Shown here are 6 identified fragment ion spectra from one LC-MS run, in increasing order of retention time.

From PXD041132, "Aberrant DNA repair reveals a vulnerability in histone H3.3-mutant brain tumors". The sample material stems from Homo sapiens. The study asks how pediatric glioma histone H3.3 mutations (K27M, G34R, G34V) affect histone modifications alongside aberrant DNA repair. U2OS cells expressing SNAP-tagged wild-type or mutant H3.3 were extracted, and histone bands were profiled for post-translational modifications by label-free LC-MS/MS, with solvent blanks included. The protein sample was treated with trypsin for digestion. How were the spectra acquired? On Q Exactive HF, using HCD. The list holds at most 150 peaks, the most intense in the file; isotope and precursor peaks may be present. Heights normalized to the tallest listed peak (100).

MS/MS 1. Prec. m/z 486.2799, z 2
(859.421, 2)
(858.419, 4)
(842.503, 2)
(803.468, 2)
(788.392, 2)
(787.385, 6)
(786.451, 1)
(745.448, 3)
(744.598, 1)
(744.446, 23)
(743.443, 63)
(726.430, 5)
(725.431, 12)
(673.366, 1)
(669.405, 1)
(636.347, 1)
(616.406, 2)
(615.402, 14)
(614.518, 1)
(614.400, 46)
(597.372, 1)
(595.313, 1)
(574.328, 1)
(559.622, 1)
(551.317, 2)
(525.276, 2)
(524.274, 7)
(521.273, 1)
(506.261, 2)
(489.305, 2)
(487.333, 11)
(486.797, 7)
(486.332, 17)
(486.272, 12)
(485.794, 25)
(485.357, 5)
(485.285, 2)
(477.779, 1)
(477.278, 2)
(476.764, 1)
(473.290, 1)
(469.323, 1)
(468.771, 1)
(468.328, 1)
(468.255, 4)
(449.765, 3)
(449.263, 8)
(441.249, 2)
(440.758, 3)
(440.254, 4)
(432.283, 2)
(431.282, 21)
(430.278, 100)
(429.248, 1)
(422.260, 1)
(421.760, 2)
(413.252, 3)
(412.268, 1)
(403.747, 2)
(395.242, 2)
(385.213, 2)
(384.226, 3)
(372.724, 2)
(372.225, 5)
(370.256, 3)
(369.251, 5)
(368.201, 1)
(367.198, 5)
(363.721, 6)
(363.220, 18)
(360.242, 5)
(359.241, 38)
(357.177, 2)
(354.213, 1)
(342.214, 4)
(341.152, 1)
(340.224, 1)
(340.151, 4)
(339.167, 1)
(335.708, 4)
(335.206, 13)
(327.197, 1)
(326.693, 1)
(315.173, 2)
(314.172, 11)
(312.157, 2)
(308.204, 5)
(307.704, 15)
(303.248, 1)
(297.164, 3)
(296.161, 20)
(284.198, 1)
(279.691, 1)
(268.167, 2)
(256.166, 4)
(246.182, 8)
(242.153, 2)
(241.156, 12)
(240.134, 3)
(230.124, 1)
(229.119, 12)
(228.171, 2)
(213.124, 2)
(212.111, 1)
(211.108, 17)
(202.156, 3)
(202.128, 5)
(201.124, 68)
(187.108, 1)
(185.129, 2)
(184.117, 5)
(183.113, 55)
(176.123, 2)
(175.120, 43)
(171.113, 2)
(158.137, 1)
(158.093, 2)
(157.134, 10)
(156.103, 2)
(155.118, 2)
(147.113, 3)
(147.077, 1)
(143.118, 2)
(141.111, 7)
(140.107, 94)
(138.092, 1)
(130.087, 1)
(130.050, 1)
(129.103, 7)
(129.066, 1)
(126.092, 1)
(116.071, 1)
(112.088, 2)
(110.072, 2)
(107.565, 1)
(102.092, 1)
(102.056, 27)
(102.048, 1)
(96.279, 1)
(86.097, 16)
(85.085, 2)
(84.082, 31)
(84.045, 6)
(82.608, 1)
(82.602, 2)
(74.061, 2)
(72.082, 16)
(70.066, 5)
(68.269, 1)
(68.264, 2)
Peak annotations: 175.120 y1 +R | 359.241 y2 +K[Propionyl] | 430.278 y3 +A | 614.400 y4 +K[Propionyl] | 307.704 y4²⁺ | 743.443 y5 +E | 372.225 y5²⁺ | 421.760 y6²⁺ +V | 229.119 b2 +EV | 158.093 y1-NH3 | 342.214 y2-NH3 | 412.268 y3-H2O | 413.252 y3-NH3 | 597.372 y4-NH3 | 725.431 y5-H2O | 363.220 y5-H2O²⁺ | 211.108 b2-H2O | 340.151 b3-H2O | 524.274 b4-H2O | 595.313 b5-H2O | 102.056 a1 | 201.124 a2 | 477.278 parent-H2O²⁺ | 228.171 internal-K[Propionyl]A-CO | 256.166 internal-K[Propionyl]A | 296.161 internal-EK[Propionyl]-H2O | 314.172 internal-EK[Propionyl] | 72.082 imm. V | 84.045 imm. E-H2O | 112.088 imm. R-NH3 | 176.123 y1 isotope | 202.128 a2 isotope | 212.111 b2-H2O isotope | 230.124 b2 isotope | 297.164 internal-EK[Propionyl]-H2O isotope | 308.204 y4²⁺ isotope | 315.173 internal-EK[Propionyl] isotope | 341.152 b3-H2O isotope | 360.242 y2 isotope | 363.721 y5-H2O²⁺ isotope | 372.724 y5²⁺ isotope | 422.260 y6²⁺ isotope | 431.282 y3 isotope | 432.283 y3 2nd isotope | 477.779 parent-H2O²⁺ isotope | 525.276 b4-H2O isotope | 615.402 y4 isotope | 616.406 y4 2nd isotope | 726.430 y5-H2O isotope | 744.446 y5 isotope | 745.448 y5 2nd isotope
Best match: EVEK[Propionyl]AK[Propionyl]R
Est. probability: 0.90
Not ruled out: none in contention
Mods: propionylation on K4 and propionylation on K6; Chemical formula: C42H74N12O14; Calculated monoisotopic mass: 970.5447 Da; Matched intensity: 57%; Cleavages seen: 6 of 6; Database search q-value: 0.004; Protein match: Endoplasmic reticulum chaperone BiP (HSPA5, P11021); Observed mass: 970.545 Da; Stretches of unproven order: none

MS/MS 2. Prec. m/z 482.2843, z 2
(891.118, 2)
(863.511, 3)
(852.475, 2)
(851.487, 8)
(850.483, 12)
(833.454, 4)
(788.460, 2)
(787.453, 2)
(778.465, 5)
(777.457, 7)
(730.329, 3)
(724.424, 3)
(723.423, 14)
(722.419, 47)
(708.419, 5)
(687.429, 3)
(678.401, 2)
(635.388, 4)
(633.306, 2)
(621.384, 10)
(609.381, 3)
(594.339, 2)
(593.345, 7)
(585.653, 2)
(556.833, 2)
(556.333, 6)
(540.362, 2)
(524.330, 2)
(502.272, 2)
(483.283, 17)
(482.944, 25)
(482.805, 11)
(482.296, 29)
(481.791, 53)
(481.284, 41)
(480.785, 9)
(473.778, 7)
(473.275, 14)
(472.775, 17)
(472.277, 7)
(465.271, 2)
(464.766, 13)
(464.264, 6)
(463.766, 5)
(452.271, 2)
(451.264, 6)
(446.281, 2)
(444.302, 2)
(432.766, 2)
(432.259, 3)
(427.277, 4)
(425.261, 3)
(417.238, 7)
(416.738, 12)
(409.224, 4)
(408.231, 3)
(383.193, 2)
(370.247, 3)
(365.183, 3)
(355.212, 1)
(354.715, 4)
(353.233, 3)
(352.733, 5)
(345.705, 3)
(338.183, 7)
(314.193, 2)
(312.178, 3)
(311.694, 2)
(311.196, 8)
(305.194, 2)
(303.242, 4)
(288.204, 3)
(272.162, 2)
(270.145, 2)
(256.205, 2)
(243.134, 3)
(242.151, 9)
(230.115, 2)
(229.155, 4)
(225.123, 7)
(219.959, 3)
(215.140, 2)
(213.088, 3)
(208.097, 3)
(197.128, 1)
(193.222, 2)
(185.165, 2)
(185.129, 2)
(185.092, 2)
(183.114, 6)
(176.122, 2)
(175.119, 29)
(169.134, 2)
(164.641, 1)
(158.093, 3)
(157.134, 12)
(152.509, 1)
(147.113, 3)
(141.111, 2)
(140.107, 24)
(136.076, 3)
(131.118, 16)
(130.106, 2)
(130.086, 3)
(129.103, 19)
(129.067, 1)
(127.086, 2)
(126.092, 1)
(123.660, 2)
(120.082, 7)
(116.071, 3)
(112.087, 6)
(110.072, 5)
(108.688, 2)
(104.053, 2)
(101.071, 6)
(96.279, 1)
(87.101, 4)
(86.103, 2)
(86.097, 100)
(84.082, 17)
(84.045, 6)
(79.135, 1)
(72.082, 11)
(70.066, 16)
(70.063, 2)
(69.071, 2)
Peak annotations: 175.119 y1 +R | 338.183 y2 +Y | 451.264 y3 +L | 635.388 y4 +K[Propionyl] | 722.419 y5 +S | 850.483 y6 +Q | 242.151 b2 +IQ | 158.093 y1-NH3 | 833.454 y6-NH3 | 416.738 y6-H2O²⁺ | 225.123 b2-NH3 | 84.045 imm. Q-NH3 | 86.097 imm. L/I | 101.071 imm. Q | 112.087 imm. R-NH3 | 136.076 imm. Y | 87.101 imm. L/I isotope | 176.122 y1 isotope | 417.238 y6-H2O²⁺ isotope | 452.271 y3 isotope | 723.423 y5 isotope | 724.424 y5 2nd isotope | 851.487 y6 isotope
Best match: IQSK[Propionyl]LYR
Est. probability: 0.90
Not ruled out: none in contention
Mods: propionylation on K4; Chemical formula: C44H74N12O12; Calculated monoisotopic mass: 962.5549 Da; Matched intensity: 33%; Cleavages seen: 6 of 6; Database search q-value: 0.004; Protein match: U5 small nuclear ribonucleoprotein 200 kDa helicase (SNRNP200, O75643); Observed mass: 962.554 Da; Stretches of unproven order: none

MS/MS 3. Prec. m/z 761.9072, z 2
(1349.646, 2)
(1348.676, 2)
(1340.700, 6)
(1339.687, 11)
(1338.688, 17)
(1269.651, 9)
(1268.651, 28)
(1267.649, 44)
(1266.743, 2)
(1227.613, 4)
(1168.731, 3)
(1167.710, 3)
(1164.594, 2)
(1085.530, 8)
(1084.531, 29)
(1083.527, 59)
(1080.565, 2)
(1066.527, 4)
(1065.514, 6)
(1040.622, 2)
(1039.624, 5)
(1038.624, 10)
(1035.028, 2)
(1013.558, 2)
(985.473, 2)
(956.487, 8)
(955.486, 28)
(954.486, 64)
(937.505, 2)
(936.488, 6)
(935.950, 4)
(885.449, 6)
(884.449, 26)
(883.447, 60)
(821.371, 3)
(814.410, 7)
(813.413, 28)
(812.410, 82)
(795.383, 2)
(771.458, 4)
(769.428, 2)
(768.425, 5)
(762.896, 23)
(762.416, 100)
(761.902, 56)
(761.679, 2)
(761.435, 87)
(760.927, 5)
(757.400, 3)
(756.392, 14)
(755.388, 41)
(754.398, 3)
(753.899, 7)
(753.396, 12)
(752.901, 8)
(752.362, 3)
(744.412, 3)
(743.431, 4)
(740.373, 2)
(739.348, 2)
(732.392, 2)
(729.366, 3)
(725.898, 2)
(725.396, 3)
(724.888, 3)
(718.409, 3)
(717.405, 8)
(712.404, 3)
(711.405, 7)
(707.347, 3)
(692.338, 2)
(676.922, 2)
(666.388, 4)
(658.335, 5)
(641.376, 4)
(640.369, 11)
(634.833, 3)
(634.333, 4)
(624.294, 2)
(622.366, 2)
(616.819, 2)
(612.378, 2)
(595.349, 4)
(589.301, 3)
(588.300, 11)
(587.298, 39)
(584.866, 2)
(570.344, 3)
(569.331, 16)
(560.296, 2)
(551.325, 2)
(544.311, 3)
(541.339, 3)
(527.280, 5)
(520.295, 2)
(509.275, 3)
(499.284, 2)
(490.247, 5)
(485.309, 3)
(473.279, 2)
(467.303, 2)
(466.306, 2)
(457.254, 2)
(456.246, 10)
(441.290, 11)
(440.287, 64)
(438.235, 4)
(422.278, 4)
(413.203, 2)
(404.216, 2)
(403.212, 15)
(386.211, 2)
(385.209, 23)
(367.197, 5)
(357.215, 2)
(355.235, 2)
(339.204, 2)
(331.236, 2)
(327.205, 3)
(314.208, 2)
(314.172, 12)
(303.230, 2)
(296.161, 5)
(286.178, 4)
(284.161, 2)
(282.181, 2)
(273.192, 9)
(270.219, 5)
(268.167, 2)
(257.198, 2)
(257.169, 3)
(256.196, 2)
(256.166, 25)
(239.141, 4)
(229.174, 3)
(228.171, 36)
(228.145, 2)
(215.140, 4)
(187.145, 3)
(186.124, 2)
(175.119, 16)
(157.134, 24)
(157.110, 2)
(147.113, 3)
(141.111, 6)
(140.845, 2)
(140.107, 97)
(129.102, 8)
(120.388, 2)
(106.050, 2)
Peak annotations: 175.119 y1 +R | 403.212 y3 +PM | 490.247 y4 +S | 587.298 y5 +P | 658.335 y6 +A | 755.388 y7 +P | 812.410 y8 +G | 883.447 y9 +A | 954.486 y10 +A | 1083.527 y11 +E | 1267.649 y12 +K[Propionyl] | 634.333 y12²⁺ | 1338.688 y13 +A | 256.166 b2 +K[Propionyl]A | 440.287 b3 +K[Propionyl] | 569.331 b4 +E | 640.369 b5 +A | 711.405 b6 +A | 768.425 b7 +G | 157.110 y1-H2O | 795.383 y8-NH3 | 1065.514 y11-H2O | 239.141 b2-NH3 | 422.278 b3-H2O | 551.325 b4-H2O | 157.134 a1 | 228.171 a2 | 541.339 a4 | 752.901 parent-H2O²⁺ | 753.396 parent-NH3²⁺ | 761.902 parent²⁺ | 286.178 internal-K[Propionyl]E-CO | 296.161 internal-K[Propionyl]E-H2O | 314.172 internal-K[Propionyl]E | 367.197 internal-AK[Propionyl]E-H2O | 385.209 internal-AK[Propionyl]E | 456.246 internal-AK[Propionyl]EA | 229.174 a2 isotope | 257.169 b2 isotope | 386.211 internal-AK[Propionyl]E isotope | 404.216 y3 isotope | 441.290 b3 isotope | 588.300 y5 isotope | 589.301 y5 2nd isotope | 634.833 y12²⁺ isotope | 641.376 b5 isotope | 712.404 b6 isotope | 753.899 parent-NH3²⁺ isotope | 754.398 parent-NH3²⁺ 2nd isotope | 756.392 y7 isotope | 757.400 y7 2nd isotope | 769.428 b7 isotope | 813.413 y8 isotope | 814.410 y8 2nd isotope | 884.449 y9 isotope | 885.449 y9 2nd isotope | 955.486 y10 isotope | 956.487 y10 2nd isotope | 1066.527 y11-H2O isotope | 1084.531 y11 isotope | 1085.530 y11 2nd isotope | 1268.651 y12 isotope | 1269.651 y12 2nd isotope | 1339.687 y13 isotope | 1340.700 y13 2nd isotope
Best match: K[Propionyl]AK[Propionyl]EAAGPAPSPMR
Est. probability: 0.90
Not ruled out: none in contention
Mods: propionylation on K1 and propionylation on K3; Chemical formula: C66H111N19O20S; Calculated monoisotopic mass: 1521.7973 Da; Matched intensity: 67%; Cleavages seen: 12 of 13; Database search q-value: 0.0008; Protein match: Cell division cycle protein 20 homolog (CDC20, Q12834); Observed mass: 1521.800 Da; Stretches of unproven order: P12-M13

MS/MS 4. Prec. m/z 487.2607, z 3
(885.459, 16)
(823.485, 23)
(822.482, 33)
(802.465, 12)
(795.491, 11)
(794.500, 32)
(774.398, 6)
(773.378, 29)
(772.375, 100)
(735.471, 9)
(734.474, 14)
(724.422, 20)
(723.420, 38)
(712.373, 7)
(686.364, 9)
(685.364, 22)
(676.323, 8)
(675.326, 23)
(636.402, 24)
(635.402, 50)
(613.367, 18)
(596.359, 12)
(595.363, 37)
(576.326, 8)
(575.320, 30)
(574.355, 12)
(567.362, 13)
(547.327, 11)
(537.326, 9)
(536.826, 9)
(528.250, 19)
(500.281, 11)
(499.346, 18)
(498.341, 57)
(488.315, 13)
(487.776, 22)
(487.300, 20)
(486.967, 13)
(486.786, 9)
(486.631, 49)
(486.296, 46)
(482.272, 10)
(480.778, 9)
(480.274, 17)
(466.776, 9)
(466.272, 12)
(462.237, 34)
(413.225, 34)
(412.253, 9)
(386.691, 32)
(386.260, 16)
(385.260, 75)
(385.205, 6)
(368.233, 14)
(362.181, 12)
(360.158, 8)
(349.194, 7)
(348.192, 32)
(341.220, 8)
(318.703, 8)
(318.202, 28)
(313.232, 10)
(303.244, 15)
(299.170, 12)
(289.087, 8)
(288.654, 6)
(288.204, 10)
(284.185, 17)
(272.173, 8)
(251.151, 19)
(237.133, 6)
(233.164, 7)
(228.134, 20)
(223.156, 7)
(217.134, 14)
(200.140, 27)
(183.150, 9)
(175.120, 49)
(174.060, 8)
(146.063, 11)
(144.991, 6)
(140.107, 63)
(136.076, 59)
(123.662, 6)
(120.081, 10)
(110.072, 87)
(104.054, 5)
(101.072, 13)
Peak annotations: 175.120 y1 +R | 413.225 y3 +HT | 528.250 y4 +D | 675.326 y5 +F | 772.375 y6 +P | 386.691 y6²⁺ | 885.459 y7 +L | 348.192 b2 +YK[Propionyl] | 462.237 b3 +N | 575.320 b4 +I | 547.327 a4 | 341.220 internal-NIL | 360.158 internal-PFD | 412.253 internal-K[Propionyl]NI | 110.072 imm. H | 120.081 imm. F | 136.076 imm. Y | 349.194 b2 isotope | 576.326 b4 isotope | 773.378 y6 isotope
Best match: YK[Propionyl]NILPFDHTR
Est. probability: 0.90
Not ruled out: none in contention
Mods: propionylation on K2; Chemical formula: C68H102N18O18; Calculated monoisotopic mass: 1458.7619 Da; Matched intensity: 33%; Cleavages seen: 8 of 10; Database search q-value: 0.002; Protein match: Tyrosine-protein phosphatase non-receptor type 11 (PTPN11, Q06124); Observed mass: 1458.760 Da; Stretches of unproven order: Y1-K2, H9-T10

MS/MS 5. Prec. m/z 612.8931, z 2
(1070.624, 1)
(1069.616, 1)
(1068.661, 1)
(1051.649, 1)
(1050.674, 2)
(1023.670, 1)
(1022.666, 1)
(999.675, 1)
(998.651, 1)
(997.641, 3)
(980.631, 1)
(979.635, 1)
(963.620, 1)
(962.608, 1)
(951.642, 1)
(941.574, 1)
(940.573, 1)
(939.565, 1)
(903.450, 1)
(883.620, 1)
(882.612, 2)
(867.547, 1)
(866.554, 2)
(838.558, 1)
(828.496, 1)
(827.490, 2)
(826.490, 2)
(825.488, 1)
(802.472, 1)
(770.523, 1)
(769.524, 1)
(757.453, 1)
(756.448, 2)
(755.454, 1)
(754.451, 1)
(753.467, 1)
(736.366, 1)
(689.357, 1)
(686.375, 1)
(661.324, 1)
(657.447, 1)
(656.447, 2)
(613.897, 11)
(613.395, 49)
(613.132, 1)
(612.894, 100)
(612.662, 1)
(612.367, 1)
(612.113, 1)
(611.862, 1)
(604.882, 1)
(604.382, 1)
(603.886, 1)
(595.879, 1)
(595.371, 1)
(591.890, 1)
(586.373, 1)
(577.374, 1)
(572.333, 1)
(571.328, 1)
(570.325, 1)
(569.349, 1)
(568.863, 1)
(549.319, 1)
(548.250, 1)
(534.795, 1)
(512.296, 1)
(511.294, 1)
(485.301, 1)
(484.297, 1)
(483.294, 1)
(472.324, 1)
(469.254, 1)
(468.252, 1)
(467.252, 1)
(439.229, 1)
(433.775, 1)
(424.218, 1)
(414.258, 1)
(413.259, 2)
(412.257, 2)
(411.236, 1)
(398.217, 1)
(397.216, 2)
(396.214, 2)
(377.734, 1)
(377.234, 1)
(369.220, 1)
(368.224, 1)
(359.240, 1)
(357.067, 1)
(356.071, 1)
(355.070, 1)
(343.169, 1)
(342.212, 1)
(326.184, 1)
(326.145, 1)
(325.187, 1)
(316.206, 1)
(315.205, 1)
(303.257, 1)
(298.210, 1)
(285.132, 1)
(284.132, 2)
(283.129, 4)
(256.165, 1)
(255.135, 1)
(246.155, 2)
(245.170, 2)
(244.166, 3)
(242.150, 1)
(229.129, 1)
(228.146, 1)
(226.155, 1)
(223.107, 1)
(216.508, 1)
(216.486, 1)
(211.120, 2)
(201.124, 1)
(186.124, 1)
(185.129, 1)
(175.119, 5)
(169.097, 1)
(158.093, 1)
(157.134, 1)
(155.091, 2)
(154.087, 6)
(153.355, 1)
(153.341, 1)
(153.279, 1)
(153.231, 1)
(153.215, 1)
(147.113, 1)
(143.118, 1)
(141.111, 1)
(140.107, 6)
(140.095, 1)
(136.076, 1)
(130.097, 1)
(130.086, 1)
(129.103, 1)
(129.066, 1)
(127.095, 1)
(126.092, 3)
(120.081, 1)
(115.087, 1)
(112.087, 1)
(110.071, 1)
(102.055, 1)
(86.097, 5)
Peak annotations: 175.119 y1 +R | 246.155 y2 +A | 359.240 y3 +L | 472.324 y4 +L | 656.447 y5 +K[Propionyl] | 769.524 y6 +I | 882.612 y7 +L | 997.641 y8 +D | 577.374 y9²⁺ +R | 228.146 b2 +AR | 343.169 b3 +D | 569.349 b5 +LI | 753.467 b6 +K[Propionyl] | 377.234 b6²⁺ | 866.554 b7 +L | 433.775 b7²⁺ | 979.635 b8 +L | 1050.674 b9 +A | 158.093 y1-NH3 | 229.129 y2-NH3 | 342.212 y3-NH3 | 568.863 y9-NH3²⁺ | 211.120 b2-NH3 | 326.145 b3-NH3 | 439.229 b4-NH3 | 368.224 b6-H2O²⁺ | 962.608 b8-NH3 | 951.642 a8 | 1022.666 a9 | 603.886 parent-H2O²⁺ | 604.382 parent-NH3²⁺ | 612.894 parent²⁺ | 298.210 internal-LLA | 86.097 imm. L/I | 112.087 imm. R-NH3 | 377.734 b6²⁺ isotope | 604.882 parent-NH3²⁺ isotope | 613.395 parent²⁺ isotope | 613.897 parent²⁺ 2nd isotope | 657.447 y5 isotope | 770.523 y6 isotope | 883.620 y7 isotope | 980.631 b8 isotope | 998.651 y8 isotope | 1023.670 a9 isotope
Best match: ARDLIK[Propionyl]LLAR
Est. probability: 0.90
Not ruled out: none in contention
Mods: propionylation on K6; Chemical formula: C55H101N17O14; Calculated monoisotopic mass: 1223.7714 Da; Matched intensity: 69%; Cleavages seen: 9 of 9; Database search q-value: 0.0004; Protein match: KRR1 small subunit processome component homolog (KRR1, Q13601); Observed mass: 1223.772 Da; Stretches of unproven order: none

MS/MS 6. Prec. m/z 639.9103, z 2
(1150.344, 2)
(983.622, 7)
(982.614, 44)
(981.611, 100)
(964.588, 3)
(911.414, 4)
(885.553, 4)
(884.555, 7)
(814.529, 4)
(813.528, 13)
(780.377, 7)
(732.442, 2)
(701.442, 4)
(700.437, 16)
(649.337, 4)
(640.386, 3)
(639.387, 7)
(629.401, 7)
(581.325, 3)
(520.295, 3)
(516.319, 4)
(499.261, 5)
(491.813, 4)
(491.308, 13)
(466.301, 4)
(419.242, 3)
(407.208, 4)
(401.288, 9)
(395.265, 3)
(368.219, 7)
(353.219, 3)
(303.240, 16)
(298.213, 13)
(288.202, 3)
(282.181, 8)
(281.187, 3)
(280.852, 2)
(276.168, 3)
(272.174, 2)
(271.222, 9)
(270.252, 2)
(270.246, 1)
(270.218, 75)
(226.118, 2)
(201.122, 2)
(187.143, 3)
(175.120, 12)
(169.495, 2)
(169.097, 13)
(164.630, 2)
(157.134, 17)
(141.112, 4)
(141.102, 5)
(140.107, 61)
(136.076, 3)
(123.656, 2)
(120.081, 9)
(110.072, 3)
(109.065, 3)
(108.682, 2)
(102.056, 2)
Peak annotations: 175.120 y1 +R | 288.202 y2 +L | 401.288 y3 +L | 516.319 y4 +D | 629.401 y5 +L | 700.437 y6 +A | 813.528 y7 +I | 884.555 y8 +A | 981.611 y9 +P | 491.308 y9²⁺ | 298.213 b2 +K[Propionyl]L | 395.265 b3 +P | 466.301 b4 +A | 964.588 y9-NH3 | 281.187 b2-NH3 | 157.134 a1 | 270.218 a2 | 141.102 internal-PA-CO | 169.097 internal-PA | 282.181 internal-LPA | 353.219 internal-PAIA | 271.222 a2 isotope | 491.813 y9²⁺ isotope | 701.442 y6 isotope | 814.529 y7 isotope | 885.553 y8 isotope | 982.614 y9 isotope | 983.622 y9 2nd isotope
Best match: K[Propionyl]LPAIALDLLR
Est. probability: 0.90
Not ruled out: none in contention
Mods: propionylation on K1; Chemical formula: C60H107N15O15; Calculated monoisotopic mass: 1277.8071 Da; Matched intensity: 69%; Cleavages seen: 9 of 10; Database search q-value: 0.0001; Protein match: Myb-binding protein 1A (MYBBP1A, Q9BQG0); Observed mass: 1277.806 Da; Stretches of unproven order: K1-L2